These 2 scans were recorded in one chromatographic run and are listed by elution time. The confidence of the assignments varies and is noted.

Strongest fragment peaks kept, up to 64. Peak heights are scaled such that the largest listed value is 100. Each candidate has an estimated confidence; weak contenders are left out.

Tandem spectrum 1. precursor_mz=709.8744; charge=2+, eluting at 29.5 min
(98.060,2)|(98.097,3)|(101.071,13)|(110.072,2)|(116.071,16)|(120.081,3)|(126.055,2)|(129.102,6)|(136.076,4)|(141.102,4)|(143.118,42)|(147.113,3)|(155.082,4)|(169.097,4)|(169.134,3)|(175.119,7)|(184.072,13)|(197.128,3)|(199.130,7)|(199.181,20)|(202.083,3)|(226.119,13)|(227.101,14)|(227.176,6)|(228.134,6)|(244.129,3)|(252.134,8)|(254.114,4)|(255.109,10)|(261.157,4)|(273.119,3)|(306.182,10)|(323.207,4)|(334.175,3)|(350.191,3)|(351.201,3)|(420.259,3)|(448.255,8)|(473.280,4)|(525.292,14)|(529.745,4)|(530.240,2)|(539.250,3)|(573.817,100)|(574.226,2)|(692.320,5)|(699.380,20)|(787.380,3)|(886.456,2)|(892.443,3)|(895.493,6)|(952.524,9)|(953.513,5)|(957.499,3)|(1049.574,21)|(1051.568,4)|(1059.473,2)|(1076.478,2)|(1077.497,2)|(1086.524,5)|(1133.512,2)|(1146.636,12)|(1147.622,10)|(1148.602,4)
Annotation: 175.119: y1 +R, 473.280: y4 +GQI, 699.380: y6 +PE, 895.493: y8 +PV, 448.255: y8++, 952.524: y9 +G, 1049.574: y10 +P, 525.292: y10++, 1146.636: y11 +P, 573.817: y11++, 202.083: b2 +[Carbamidomethyl]-GS, 273.119: b3 +A, 184.072: b2-H2O, 255.109: b3-H2O, 141.102: internal AP-CO, 155.082: internal PG, 169.097: internal AP, 169.134: internal PV-CO, 197.128: internal PV, 227.101: internal PE, 252.134: internal PPG, 351.201: internal PGPV, 101.071: immonium Q
Plausible peptides:
- [Carbamidomethyl]-GSAPPGPVPEGQIR (confidence 0.70)

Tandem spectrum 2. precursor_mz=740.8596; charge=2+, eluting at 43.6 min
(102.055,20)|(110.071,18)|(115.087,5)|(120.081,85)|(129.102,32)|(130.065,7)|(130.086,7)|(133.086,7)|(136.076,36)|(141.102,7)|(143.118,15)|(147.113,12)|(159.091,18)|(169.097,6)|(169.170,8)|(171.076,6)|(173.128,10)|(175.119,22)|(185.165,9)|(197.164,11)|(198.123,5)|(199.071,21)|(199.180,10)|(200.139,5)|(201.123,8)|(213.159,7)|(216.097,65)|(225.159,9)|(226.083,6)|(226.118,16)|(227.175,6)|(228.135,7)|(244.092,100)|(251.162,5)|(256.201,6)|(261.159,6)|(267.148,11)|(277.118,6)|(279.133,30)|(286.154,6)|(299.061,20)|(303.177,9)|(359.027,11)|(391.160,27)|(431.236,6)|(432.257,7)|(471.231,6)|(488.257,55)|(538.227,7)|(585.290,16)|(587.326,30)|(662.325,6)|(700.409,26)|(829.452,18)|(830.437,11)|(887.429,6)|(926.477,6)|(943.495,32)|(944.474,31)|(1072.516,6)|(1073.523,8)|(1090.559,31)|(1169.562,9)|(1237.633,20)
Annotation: 175.119: y1 +R, 303.177: y2 +Q, 431.236: y3 +Q, 488.257: y4 +G, 587.326: y5 +V, 700.409: y6 +L, 829.452: y7 +E, 943.495: y8 +N, 1090.559: y9 +F, 1237.633: y10 +F, 244.092: b2 +[Carbamidomethyl]-GE, 391.160: b3 +F, 538.227: b4 +F, 286.154: y2-NH3, 471.231: y4-NH3, 926.477: y8-NH3, 226.083: b2-H2O, 216.097: a2, 185.165: internal LV-CO, 213.159: internal LV, 277.118: internal EF, 102.055: immonium E, 120.081: immonium F
Plausible peptides:
- [Carbamidomethyl]-GEFFNELVGQQR (confidence 0.70)

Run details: Runs compare knockout and wild-type samples across two acquisition batches. The later batch pairs liver and lung samples from individual knockout and wild-type animals; the earlier batch splits samples into H and L groups. Conditions of this sample: material: lung. Digestion enzyme: trypsin. Frag. method: HCD.